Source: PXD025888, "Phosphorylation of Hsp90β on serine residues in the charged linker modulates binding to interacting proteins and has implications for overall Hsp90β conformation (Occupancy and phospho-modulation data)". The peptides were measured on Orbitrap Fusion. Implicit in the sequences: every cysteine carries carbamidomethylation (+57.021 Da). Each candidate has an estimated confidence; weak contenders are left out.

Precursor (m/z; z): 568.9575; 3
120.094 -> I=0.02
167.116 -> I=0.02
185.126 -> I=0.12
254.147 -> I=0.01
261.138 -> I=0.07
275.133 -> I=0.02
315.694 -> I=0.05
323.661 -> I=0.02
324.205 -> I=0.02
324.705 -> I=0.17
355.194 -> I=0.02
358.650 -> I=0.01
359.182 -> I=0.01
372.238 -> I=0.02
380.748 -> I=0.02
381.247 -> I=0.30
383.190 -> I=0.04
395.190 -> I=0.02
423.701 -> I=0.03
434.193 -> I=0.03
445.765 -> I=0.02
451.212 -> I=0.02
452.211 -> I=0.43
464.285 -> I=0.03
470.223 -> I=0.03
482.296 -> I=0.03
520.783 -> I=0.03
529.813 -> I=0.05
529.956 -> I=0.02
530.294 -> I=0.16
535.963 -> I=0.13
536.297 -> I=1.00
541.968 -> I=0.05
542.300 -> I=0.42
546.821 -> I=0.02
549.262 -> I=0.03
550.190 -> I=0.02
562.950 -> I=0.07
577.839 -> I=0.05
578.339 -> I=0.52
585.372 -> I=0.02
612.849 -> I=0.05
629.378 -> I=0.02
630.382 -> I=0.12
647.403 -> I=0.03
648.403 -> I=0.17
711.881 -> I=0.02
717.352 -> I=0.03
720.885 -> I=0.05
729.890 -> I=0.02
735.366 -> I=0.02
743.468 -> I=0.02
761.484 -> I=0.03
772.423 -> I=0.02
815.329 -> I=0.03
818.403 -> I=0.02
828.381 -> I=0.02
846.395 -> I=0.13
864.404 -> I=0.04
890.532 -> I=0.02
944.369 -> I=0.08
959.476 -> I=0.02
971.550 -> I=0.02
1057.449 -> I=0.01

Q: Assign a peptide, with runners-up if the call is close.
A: R[+10.0083]SES[+79.9663]PPAELPSLR[+10.0083]R[+10.0083]
Match confidence: 99%

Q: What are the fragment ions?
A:
- 536.297: prec-H3PO4³⁺
- 578.339: y10²⁺
- 452.211: b4-H3PO4
- 381.247: y6²⁺
- 648.403: y5
- 324.705: y5²⁺
- 846.395: b8-H3PO4
- 185.126: y1
- 944.369: b8
- 562.950: prec-H2O³⁺
- 720.885: y13-H3PO4²⁺
- 529.813: y9²⁺
- 612.849: y11-H3PO4²⁺
- 383.190: b3
- 549.262: b5-H3PO4
- 423.701: b8-H3PO4²⁺
- 761.484: y6
- 464.285: internal-PSLR[+10.0083]
- 815.329: b7
- 717.352: b7-H3PO4
- 323.661: b6-H3PO4²⁺
- 959.476: b9-H3PO4
- 372.238: y6-H2O²⁺
- 395.190: internal-PPAE
- 275.133: b5-H3PO4²⁺
- 355.194: a3
- 711.881: b13-H3PO4²⁺
- 890.532: y7
- 445.765: y7²⁺
- 167.116: y1-H2O
- 550.190: b4
- 1057.449: b9
- 359.182: b7-H3PO4²⁺
- 254.147: b2

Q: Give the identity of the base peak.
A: That's prec-H3PO4³⁺ at m/z 536.297, in other words the whole peptide after loss of phosphoric acid.

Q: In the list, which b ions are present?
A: b2, b3, b4, b7, b8 and b9.

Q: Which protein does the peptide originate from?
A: E3 ubiquitin-protein ligase TRIP12 (TRIP12, Q14669), residues 309 to 322.